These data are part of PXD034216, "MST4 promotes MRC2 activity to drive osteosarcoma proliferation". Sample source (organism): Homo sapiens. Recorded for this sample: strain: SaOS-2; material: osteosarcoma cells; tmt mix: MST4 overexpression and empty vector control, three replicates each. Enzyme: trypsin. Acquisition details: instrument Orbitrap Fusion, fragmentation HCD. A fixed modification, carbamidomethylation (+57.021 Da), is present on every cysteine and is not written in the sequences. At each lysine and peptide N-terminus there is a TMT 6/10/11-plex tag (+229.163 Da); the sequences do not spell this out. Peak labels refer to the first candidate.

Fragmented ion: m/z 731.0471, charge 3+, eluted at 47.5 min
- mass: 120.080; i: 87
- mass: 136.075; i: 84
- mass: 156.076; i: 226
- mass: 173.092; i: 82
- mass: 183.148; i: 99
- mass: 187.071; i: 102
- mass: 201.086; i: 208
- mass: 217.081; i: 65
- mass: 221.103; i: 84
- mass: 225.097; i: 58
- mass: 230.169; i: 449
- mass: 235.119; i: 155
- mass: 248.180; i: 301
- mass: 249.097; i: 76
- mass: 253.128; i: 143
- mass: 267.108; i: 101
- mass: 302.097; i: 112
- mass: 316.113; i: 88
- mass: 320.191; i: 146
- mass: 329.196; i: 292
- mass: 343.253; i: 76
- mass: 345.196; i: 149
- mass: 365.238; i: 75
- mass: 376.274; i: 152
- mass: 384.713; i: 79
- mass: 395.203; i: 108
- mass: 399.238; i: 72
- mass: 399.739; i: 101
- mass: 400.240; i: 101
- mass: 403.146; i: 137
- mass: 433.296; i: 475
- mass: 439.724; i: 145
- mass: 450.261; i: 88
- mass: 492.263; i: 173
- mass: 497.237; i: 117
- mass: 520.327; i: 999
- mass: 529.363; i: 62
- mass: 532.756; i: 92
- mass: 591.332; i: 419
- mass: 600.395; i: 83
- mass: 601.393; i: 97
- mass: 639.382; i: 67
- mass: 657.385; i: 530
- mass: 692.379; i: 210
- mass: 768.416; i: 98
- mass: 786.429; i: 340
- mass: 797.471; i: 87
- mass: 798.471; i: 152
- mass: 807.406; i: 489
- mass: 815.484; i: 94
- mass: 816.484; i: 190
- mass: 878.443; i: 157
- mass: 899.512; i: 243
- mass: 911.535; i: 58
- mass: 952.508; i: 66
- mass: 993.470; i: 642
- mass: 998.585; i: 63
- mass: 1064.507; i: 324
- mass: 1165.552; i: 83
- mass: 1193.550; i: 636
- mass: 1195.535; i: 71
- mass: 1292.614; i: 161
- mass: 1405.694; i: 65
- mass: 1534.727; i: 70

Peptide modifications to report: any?
None.

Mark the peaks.
mz,ion
376.274,y1 +K
433.296,y2 +G
520.327,y3 +S
657.385,y4 +H
329.196,y4^2
786.429,y5 +E
899.512,y6 +L
450.261,y6^2
998.585,y7 +V
345.196,b1 +D
492.263,b2 +F
591.332,b3 +V
692.379,b4 +T
807.406,b5 +D
878.443,b6 +A
993.470,b7 +D
1064.507,b8 +A
1193.550,b9 +E
1292.614,b10 +V
1405.694,b11 +L
639.382,y4-H2O
320.191,y4-H2O^2
768.416,y5-H2O
384.713,y5-H2O^2
1165.552,a9
173.092,int(AE-CO)
187.071,int(DA)
201.086,int(AE)
217.081,int(TD)
225.097,int(HS)
249.097,int(EH-H2O)
267.108,int(EH)
302.097,int(DAD)
316.113,int(DAE)
403.146,int(TDAD)
120.080,Imm-F
230.169,cleaved tag

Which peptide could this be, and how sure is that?
DFVTDADAEVLEHSGK - 0.99

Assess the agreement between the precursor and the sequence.
Error in ppm: -0.7 (calculated m/z 731.0476).

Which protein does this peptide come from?
Transcriptional regulator ATRX (ATRX, P46100), residues 2004 to 2019.

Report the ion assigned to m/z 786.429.
m/z 786.429 is identified as y5, representing the last 5 residues (EHSGK), charge 1+.

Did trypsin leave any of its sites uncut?
Zero.